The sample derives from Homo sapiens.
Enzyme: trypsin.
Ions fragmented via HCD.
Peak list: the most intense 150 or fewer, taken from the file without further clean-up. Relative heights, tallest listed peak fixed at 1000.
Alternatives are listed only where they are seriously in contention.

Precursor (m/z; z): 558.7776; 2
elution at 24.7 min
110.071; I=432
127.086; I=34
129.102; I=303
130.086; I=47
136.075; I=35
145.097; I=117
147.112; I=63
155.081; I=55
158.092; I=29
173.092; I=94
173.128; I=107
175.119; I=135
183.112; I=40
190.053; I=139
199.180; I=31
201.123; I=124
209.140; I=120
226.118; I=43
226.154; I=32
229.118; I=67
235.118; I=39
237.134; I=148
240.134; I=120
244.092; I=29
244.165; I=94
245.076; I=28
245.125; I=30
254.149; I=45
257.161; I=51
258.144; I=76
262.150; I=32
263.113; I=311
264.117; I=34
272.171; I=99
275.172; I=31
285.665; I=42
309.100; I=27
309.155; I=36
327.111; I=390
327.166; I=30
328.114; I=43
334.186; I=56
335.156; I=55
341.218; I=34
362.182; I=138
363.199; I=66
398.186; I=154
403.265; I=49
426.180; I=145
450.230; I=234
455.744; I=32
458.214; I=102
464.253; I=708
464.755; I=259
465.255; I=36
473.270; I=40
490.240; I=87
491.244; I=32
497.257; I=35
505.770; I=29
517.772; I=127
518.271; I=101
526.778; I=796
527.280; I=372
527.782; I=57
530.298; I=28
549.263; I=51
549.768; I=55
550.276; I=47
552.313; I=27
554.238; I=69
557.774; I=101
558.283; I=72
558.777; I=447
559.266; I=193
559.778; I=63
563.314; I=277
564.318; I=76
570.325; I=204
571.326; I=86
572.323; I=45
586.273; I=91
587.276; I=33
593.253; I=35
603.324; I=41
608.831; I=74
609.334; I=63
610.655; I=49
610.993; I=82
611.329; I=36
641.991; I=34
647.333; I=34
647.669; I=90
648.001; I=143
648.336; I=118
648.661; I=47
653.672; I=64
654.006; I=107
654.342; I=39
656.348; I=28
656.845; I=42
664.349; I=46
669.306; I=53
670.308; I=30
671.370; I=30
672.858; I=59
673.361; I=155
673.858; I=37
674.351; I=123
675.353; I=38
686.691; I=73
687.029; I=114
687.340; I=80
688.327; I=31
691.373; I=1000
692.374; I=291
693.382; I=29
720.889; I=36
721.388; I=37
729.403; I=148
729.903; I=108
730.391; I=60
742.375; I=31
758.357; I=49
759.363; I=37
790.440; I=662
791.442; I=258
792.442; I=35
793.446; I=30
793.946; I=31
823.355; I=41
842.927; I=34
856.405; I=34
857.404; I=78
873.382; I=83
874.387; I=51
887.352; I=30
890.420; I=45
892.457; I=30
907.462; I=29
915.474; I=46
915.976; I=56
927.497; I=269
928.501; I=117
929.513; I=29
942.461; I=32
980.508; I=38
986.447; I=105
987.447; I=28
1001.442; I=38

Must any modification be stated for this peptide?
Yes, it carries acetylation on the N-terminus and oxidation on M1.

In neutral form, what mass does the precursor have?
1115.541 Da, where the mass equals 2 times (m/z − 1.00728).

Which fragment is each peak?
imm(H)	110.071
y1-NH3	158.092
LS-CO internal	173.128
y1	175.119
LS-H2O internal	183.112
b1	190.053
LS internal	201.123
HV-CO internal	209.140
HV internal	237.134
y2-NH3	245.125
y2	262.150
b2-CH4SO	263.113
b2-CH4SO isotope	264.117
b2-H2O	309.100
b2	327.111
b2 isotope	328.114
VQL internal	341.218
b3-CH4SO	362.182
y3	363.199
a3	398.186
b3	426.180
y4	450.230
y8-NH3^2	455.744
y8^2	464.253
y8^2 isotope	464.755
y8^2 2nd isotope	465.255
b4-CH4SO	490.240
b4-CH4SO isotope	491.244
prec-CH4SO^2	526.778
prec-CH4SO^2 isotope	527.280
prec-CH4SO^2 2nd isotope	527.782
prec-H2O^2	549.768
b4	554.238
prec^2	558.777
y5	563.314
y5 isotope	564.318
b5-CH4SO	603.324
y6-H2O	673.361
y6-NH3	674.351
y6-NH3 isotope	675.353
y6	691.373
y6 isotope	692.374
y6 2nd isotope	693.382
y7	790.440
y7 isotope	791.442
y7 2nd isotope	792.442
y7 3rd isotope	793.446
y8	927.497
y8 isotope	928.501

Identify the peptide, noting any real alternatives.
1. [Acetyl]-M[Oxidation]HVQLSTSR - very strong

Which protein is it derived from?
RNA-binding protein 4B (RBM4B, Q9BQ04), residues 141 to 149 (shared; other genes: 1).

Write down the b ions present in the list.
b1, b2, b3 and b4.

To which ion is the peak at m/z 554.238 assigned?
m/z 554.238 is due to b4, that is, the first 4 residues (MHVQ), charge 1+.

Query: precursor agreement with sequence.
Theoretical m/z = 558.7769, thus error = +1.2 ppm.